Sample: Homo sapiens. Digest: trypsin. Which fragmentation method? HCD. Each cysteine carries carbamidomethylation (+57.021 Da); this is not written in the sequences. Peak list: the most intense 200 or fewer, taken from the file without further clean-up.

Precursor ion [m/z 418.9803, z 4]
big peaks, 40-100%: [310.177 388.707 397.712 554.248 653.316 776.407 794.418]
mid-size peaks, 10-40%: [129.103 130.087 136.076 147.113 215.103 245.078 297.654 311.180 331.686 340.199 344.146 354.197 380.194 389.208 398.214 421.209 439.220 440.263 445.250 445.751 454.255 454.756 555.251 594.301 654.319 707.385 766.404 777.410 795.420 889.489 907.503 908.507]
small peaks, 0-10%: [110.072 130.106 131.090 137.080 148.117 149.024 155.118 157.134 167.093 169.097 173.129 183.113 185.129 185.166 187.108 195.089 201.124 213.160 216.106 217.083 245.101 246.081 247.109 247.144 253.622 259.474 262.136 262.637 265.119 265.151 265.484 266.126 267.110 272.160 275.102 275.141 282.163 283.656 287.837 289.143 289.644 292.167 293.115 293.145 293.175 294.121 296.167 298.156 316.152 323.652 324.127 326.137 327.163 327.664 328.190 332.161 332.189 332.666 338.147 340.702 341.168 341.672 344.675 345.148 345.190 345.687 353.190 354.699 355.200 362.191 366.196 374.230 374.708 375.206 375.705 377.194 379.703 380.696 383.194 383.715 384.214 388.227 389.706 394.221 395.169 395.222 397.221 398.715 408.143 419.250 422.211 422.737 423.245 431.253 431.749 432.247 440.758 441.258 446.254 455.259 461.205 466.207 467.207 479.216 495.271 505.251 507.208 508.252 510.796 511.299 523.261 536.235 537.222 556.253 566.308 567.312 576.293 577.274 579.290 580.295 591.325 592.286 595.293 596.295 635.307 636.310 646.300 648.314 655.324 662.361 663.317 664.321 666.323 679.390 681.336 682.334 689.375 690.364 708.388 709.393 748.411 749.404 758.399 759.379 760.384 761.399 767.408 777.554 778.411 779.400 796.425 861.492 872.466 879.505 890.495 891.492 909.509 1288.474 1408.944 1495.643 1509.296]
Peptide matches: {"KAGHEALSIIVDEYK": "99%"}
Modified residues: none; Monoisotopic mass: 1671.8832 Da; Mass error: +5.3 ppm; Share of listed intensity explained: 84%; Bond coverage: 11 of 14; Protein match: Coiled-coil domain-containing protein 91 (CCDC91, Q7Z6B0); Protein positions: 204-218; Observed mass: 1671.892 Da; Residues whose order the peaks leave open: K1-H4
Peak identities:
y1: 147.113
y2: 310.177
y3: 439.220
y4: 554.248
y5: 653.316
y5^2: 327.163
y6: 766.404
b4: 394.221
b5: 523.261
b5^2: 262.136
b6: 594.301
b6^2: 297.654
b7: 707.385
b7^2: 354.197
b8: 794.418
b8^2: 397.712
b9: 907.503
b9^2: 454.255
b10^2: 510.796
y1-H2O: 129.103
y1-NH3: 130.087
y2-H2O: 292.167
y3-H2O: 421.209
y4-H2O: 536.235
y4-NH3: 537.222
y5-H2O: 635.307
b2-NH3: 183.113
b4-NH3: 377.194
b5-H2O: 505.251
b5-NH3^2: 253.622
b6-H2O: 576.293
b6-NH3: 577.274
b6-NH3^2: 289.143
b7-H2O: 689.375
b7-NH3: 690.364
b7-H2O^2: 345.190
b7-NH3^2: 345.687
b8-H2O: 776.407
b8-H2O^2: 388.707
b9-H2O: 889.489
b9-H2O^2: 445.250
a5: 495.271
a6: 566.308
a7: 679.390
a9: 879.505
int. AL-CO: 157.134
int. GH-CO: 167.093
int. LS-CO: 173.129
int. AL: 185.129
int. IV-CO: 185.166
int. VD-CO: 187.108
int. GH: 195.089
int. LS: 201.124
int. IV: 213.160
int. VD: 215.103
int. DE-CO: 217.083
int. DE: 245.078
int. EY-CO: 265.119
int. AGH: 266.126
int. HE: 267.110
int. ALS: 272.160
int. EY-H2O: 275.102
int. EY: 293.115
int. VDE-H2O: 326.137
int. IVD: 328.190
int. HEA: 338.147
int. VDE: 344.146
int. AGHE: 395.169
int. DEY: 408.143
int. VDEY: 507.208
H immonium: 110.072
Y immonium: 136.076
y1-H2O M+1: 130.106
y1-NH3 M+1: 131.090
Y immonium M+1: 137.080
y1 M+1: 148.117
int. VD M+1: 216.106
int. DE M+1: 246.081
b5^2 M+1: 262.637
b6-NH3^2 M+1: 289.644
int. EY M+1: 294.121
b6^2 M+1: 298.156
y2 M+1: 311.180
y5^2 M+1: 327.664
int. VDE M+1: 345.148
b7^2 M+1: 354.699
b7^2 M+2: 355.200
b8-H2O^2 M+1: 389.208
b8-H2O^2 M+2: 389.706
b4 M+1: 395.222
b8^2 M+1: 398.214
b8^2 M+2: 398.715
y3-H2O M+1: 422.211
b9-H2O^2 M+1: 445.751
b9-H2O^2 M+2: 446.254
b9^2 M+1: 454.756
b9^2 M+2: 455.259
b10^2 M+1: 511.299
y4 M+1: 555.251
y4 M+2: 556.253
y5-H2O M+1: 636.310
y5 M+1: 654.319
y5 M+2: 655.324
b7 M+1: 708.388
b7 M+2: 709.393
y6 M+1: 767.408
b8-H2O M+1: 777.410
b8-H2O M+2: 778.411
b8 M+1: 795.420
b8 M+2: 796.425
b9-H2O M+1: 890.495
b9-H2O M+2: 891.492
b9 M+1: 908.507
b9 M+2: 909.509